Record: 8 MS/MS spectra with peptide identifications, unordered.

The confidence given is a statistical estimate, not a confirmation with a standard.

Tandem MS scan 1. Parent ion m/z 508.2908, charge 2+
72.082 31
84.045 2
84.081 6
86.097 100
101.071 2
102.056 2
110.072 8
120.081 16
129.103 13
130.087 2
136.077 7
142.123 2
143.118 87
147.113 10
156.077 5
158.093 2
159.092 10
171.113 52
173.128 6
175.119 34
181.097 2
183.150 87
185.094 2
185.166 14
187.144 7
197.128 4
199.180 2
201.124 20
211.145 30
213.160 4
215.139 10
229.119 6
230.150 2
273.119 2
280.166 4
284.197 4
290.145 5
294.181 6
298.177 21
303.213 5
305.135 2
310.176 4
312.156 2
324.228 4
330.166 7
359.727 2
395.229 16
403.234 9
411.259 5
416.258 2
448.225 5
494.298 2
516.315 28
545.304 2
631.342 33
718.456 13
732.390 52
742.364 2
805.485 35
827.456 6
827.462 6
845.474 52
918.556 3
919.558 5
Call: AVLTDLIDR [confident, 99%]
Chemical formula: C44H78N12O15
Precursor mass error: -3.8 ppm
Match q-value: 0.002
Annotated peaks: [(175.119, "y1"), (290.145, "y2"), (403.234, "y3"), (516.315, "y4"), (631.342, "y5"), (732.390, "y6"), (845.474, "y7"), (171.113, "b2"), (284.197, "b3"), (158.093, "y1-17"), (273.119, "y2-17"), (827.462, "y7-18"), (143.118, "a2"), (185.166, "int. VL-28"), (187.144, "int. LT-28"), (197.128, "int. LT-18"), (201.124, "int. DL-28"), (213.160, "int. VL"), (215.139, "int. LT"), (229.119, "int. DL"), (312.156, "int. LTD-18"), (330.166, "int. LTD"), (72.082, "imm(V)"), (86.097, "imm(L/I)")]

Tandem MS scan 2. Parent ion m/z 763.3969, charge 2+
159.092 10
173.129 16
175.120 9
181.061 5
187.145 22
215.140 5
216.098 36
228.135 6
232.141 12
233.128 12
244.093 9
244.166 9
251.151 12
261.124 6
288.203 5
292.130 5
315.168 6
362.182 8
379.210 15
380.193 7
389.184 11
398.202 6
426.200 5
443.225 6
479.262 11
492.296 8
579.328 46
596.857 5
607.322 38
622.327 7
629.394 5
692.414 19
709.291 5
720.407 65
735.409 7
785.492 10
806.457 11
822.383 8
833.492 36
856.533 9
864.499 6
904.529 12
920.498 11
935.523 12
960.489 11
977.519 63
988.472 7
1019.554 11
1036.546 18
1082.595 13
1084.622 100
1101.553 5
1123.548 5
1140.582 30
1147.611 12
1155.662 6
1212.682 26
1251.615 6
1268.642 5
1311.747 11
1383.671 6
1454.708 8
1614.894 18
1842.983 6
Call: GLDSAFSLLSQYPK [probable, 90%]
Chemical formula: C70H108N16O22
Precursor mass error: -2.1 ppm
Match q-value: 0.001
Annotated peaks: [(244.166, "y2"), (622.327, "y5"), (735.409, "y6"), (935.523, "y8"), (1082.595, "y9"), (426.200, "b5-18"), (1101.553, "b11-18")]

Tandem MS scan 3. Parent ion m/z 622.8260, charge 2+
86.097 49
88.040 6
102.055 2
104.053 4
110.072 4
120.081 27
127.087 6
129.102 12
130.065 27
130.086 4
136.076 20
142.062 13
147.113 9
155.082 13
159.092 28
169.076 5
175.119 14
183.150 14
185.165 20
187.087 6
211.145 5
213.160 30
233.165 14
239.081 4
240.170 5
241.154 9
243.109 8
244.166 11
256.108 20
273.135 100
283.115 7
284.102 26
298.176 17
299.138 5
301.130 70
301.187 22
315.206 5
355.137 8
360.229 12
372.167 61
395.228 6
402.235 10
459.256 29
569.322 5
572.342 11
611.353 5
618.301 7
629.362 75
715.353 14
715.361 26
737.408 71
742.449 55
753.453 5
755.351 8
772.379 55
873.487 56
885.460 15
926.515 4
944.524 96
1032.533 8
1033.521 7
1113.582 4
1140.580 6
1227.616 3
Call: NWAMIGLGTGPK [confident, 99%]
Chemical formula: C56H89N15O15S
Precursor mass error: -0.7 ppm
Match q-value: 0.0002
Annotated peaks: [(147.113, "y1"), (244.166, "y2"), (301.187, "y3"), (402.235, "y4"), (459.256, "y5"), (572.342, "y6"), (629.362, "y7"), (742.449, "y8"), (873.487, "y9"), (944.524, "y10"), (301.130, "b2"), (372.167, "b3"), (129.102, "y1-18"), (130.086, "y1-17"), (611.353, "y7-18"), (926.515, "y10-18"), (1113.582, "y11-17"), (283.115, "b2-18"), (284.102, "b2-17"), (355.137, "b3-17"), (273.135, "a2"), (127.087, "int. GP-28"), (155.082, "int. GP"), (86.097, "imm(L/I)"), (104.053, "imm(M)"), (159.092, "imm(W)")]

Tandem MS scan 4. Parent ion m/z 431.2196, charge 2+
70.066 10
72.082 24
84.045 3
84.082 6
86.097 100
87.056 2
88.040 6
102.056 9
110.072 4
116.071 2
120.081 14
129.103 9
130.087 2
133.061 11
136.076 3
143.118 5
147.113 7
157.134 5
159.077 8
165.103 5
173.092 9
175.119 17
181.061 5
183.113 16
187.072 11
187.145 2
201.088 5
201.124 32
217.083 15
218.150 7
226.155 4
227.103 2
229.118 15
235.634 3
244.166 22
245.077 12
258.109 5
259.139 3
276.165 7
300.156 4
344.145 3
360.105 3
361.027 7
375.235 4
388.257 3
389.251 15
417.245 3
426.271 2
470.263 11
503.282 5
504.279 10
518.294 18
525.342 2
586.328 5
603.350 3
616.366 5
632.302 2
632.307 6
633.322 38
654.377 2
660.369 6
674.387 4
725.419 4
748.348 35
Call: LDDELTR [confident, 99%]
Chemical formula: C35H60N10O15
Precursor mass error: +0.8 ppm
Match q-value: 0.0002
Annotated peaks: [(175.119, "y1"), (276.165, "y2"), (389.251, "y3"), (518.294, "y4"), (633.322, "y5"), (748.348, "y6"), (229.118, "b2"), (344.145, "b3"), (259.139, "y2-17"), (201.124, "a2"), (217.083, "int. DE-28"), (245.077, "int. DE"), (360.105, "int. DDE"), (84.045, "imm(E-18)"), (86.097, "imm(L/I)"), (88.040, "imm(D)"), (102.056, "imm(E)")]

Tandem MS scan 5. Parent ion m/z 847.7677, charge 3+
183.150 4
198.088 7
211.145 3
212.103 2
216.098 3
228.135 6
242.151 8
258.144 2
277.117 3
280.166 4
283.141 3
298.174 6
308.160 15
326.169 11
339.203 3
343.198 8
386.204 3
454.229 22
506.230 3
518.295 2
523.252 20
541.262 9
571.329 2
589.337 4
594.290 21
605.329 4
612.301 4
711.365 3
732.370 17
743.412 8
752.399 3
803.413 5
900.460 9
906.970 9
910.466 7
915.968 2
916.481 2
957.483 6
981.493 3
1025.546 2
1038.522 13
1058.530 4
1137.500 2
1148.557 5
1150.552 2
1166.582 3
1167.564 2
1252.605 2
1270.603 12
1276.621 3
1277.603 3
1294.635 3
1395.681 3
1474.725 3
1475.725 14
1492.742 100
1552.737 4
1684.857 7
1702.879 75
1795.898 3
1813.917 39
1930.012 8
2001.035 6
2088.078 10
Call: (pyro)-QTIQSAVQPLPTQQGAGTFSENKK [confident, 99%]
Chemical formula: C110H177N31O38
Precursor mass error: -2.3 ppm
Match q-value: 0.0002
Annotated peaks: [(518.295, "y4"), (605.329, "y5"), (752.399, "y6"), (910.466, "y8"), (981.493, "y9"), (1038.522, "y10"), (1166.582, "y11"), (1294.635, "y12"), (1395.681, "y13"), (1492.742, "y14"), (803.413, "y15^2+"), (1702.879, "y16"), (915.968, "y17^2+"), (1930.012, "y18"), (2001.035, "y19"), (2088.078, "y20"), (326.169, "b3"), (454.229, "b4"), (541.262, "b5"), (612.301, "b6"), (711.365, "b7"), (1148.557, "y11-18"), (1276.621, "y12-18"), (1277.603, "y12-17"), (1474.725, "y14-18"), (1475.725, "y14-17"), (1684.857, "y16-18"), (1813.917, "y17-17"), (906.970, "y17-18^2+"), (308.160, "b3-18"), (523.252, "b5-18"), (594.290, "b6-18"), (298.174, "a3"), (183.150, "int. PL-28"), (198.088, "int. QS-18"), (211.145, "int. PL"), (216.098, "int. QS"), (228.135, "int. VQ"), (242.151, "int. IQ"), (258.144, "int. SAV"), (339.203, "int. QPL"), (343.198, "int. TIQ"), (386.204, "int. QSAV")]

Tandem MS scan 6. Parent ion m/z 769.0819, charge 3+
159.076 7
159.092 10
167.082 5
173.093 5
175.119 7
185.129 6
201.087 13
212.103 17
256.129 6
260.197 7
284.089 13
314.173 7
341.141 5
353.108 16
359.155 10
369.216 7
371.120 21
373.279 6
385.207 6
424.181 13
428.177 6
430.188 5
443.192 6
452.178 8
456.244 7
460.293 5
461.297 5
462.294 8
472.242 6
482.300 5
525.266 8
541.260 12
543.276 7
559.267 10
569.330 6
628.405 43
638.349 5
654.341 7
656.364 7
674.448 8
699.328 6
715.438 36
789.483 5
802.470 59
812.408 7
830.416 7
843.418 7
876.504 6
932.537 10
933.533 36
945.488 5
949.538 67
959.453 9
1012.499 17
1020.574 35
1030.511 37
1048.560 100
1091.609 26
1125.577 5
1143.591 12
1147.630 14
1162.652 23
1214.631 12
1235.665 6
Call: GTAESLSAIEAIAAAFSSPSALLK [confident, 99%]
Chemical formula: C102H169N25O35
Precursor mass error: +1.1 ppm
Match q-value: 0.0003
Annotated peaks: [(260.197, "y2"), (373.279, "y3"), (628.405, "y6"), (715.438, "y7"), (802.470, "y8"), (949.538, "y9"), (1020.574, "y10"), (1091.609, "y11"), (1162.652, "y12"), (159.076, "b2"), (359.155, "b4"), (559.267, "b6"), (830.416, "b9"), (1030.511, "b11"), (1143.591, "b12"), (1214.631, "b13"), (212.103, "b3-18"), (341.141, "b4-18"), (428.177, "b5-18"), (541.260, "b6-18"), (699.328, "b8-18"), (812.408, "b9-18"), (1012.499, "b11-18"), (1125.577, "b12-18"), (173.093, "int. TA"), (185.129, "int. AI"), (201.087, "int. AE"), (256.129, "int. PSA"), (314.173, "int. AIE"), (369.216, "int. PSAL"), (385.207, "int. AIEA"), (482.300, "int. PSALL")]

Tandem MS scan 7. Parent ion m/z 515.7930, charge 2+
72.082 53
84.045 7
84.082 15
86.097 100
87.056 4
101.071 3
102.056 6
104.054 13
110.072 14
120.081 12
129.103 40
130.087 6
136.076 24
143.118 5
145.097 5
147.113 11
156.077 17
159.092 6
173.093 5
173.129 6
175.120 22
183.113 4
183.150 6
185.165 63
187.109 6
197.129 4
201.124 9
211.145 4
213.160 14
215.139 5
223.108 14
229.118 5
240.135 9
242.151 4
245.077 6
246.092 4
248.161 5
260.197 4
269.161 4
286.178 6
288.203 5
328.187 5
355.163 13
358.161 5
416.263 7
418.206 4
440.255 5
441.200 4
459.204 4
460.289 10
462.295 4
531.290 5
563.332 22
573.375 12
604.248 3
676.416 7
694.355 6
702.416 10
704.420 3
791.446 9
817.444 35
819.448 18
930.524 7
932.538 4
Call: (pyro)-QKDIFQLR [probable, 90%]
Chemical formula: C47H75N13O13
Precursor mass error: +10.4 ppm
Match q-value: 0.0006
Annotated peaks: [(175.120, "y1"), (288.203, "y2"), (416.263, "y3"), (563.332, "y4"), (676.416, "y5"), (791.446, "y6"), (240.135, "b2"), (355.163, "b3"), (223.108, "b2-17"), (84.045, "a1"), (84.082, "imm(K-17)"), (86.097, "imm(L/I)"), (101.071, "imm(Q)"), (120.081, "imm(F)")]

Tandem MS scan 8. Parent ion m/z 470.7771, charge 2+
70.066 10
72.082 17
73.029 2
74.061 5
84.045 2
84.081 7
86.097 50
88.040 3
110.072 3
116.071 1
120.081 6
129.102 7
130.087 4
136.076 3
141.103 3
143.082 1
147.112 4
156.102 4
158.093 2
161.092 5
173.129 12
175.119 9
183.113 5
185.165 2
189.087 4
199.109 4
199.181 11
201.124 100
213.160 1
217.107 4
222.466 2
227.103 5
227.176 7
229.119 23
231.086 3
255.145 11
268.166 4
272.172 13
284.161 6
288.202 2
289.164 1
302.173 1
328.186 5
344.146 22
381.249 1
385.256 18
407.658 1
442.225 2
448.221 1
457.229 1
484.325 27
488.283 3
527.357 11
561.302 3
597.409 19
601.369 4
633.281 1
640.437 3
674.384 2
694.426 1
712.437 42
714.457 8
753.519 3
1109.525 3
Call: DIDLVIPR [confident, 99%]
Chemical formula: C42H73N11O13
Precursor mass error: +0.8 ppm
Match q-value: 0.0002
Annotated peaks: [(175.119, "y1"), (272.172, "y2"), (385.256, "y3"), (484.325, "y4"), (597.409, "y5"), (712.437, "y6"), (229.119, "b2"), (344.146, "b3"), (457.229, "b4"), (158.093, "y1-17"), (255.145, "y2-17"), (694.426, "y6-18"), (88.040, "a1"), (201.124, "a2"), (185.165, "int. LV-28"), (213.160, "int. LV"), (328.186, "int. DLV"), (70.066, "imm(P)"), (72.082, "imm(V)"), (86.097, "imm(L/I)")]

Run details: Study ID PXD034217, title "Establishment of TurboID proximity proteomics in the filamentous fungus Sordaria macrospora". Sample from Sordaria macrospora. The protein sample was treated with trypsin for digestion. Acquired on Q Exactive HF. Fragment peaks have been charge-reduced to 1+ wherever their charge could be determined.